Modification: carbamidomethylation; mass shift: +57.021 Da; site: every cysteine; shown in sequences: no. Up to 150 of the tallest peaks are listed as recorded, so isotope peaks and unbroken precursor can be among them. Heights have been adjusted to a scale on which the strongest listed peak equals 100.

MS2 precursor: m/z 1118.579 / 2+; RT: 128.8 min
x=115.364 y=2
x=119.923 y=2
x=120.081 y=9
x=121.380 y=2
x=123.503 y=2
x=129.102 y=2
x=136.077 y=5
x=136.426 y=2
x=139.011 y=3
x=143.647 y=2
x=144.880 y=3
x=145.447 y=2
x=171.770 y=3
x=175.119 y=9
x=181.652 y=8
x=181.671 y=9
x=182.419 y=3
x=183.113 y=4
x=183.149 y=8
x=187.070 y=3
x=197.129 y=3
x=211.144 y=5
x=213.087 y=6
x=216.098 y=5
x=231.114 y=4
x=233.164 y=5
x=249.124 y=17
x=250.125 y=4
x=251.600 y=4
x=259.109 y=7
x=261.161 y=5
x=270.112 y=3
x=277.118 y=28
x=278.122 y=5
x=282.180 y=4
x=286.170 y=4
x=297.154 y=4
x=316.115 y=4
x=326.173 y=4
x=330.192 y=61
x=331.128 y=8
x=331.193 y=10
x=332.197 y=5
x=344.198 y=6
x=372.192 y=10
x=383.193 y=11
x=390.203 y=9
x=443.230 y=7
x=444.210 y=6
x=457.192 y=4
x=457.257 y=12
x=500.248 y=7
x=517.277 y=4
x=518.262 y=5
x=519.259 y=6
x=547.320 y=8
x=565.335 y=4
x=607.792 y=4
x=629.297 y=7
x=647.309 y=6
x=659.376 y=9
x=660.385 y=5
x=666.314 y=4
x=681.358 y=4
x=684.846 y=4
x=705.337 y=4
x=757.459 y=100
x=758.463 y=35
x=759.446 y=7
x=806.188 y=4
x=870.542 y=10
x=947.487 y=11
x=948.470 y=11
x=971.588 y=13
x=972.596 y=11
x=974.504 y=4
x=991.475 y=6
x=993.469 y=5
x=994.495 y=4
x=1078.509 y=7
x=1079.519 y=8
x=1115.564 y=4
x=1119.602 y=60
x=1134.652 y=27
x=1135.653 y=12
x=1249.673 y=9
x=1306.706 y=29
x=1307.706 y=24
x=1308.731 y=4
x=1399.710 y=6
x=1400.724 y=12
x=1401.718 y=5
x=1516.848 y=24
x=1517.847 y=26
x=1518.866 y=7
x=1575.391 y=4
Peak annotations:
* 120.08 = imm F
* 136.08 = imm Y
* 175.12 = y1
* 183.15 = internal PL-CO
* 211.14 = internal PL
* 213.09 = internal DP
* 216.10 = internal AGS
* 233.16 = internal FI-CO
* 249.12 = a2
* 250.13 = a2 13C
* 259.11 = b2-H2O
* 261.16 = internal FI
* 277.12 = b2
* 278.12 = b2 13C
* 326.17 = internal DPL
* 331.13 = internal AGSD
* 332.20 = internal FIA
* 372.19 = b3-H2O
* 383.19 = internal DPLG
* 390.20 = b3
* 443.23 = b4-H2O
* 500.25 = b5-H2O
* 518.26 = b5
* 547.32 = y5
* 757.46 = y7
* 758.46 = y7 13C
* 870.54 = y8
* 971.59 = y9
* 972.60 = y9 13C
* 1134.65 = y10
* 1135.65 = y10 13C
* 1249.67 = y11
* 1306.71 = y12
* 1307.71 = y12 13C
* 1516.85 = y14
* 1517.85 = y14 13C
Suggested sequence: EFIAGSDPLGDYTIPISALTR
Conf.: 99%
Modified residues: none; Formula: C101H158N24O33; Calculated monoisotopic mass: 2235.1423 Da; Explained intensity: 55%; Bonds covered: 12 of 20; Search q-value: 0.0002

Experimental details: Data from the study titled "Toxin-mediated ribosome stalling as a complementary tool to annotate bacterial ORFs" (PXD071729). organism=Mycobacterium tuberculosis H37Rv. Cleavage enzyme: trypsin. Instrument | Orbitrap Eclipse.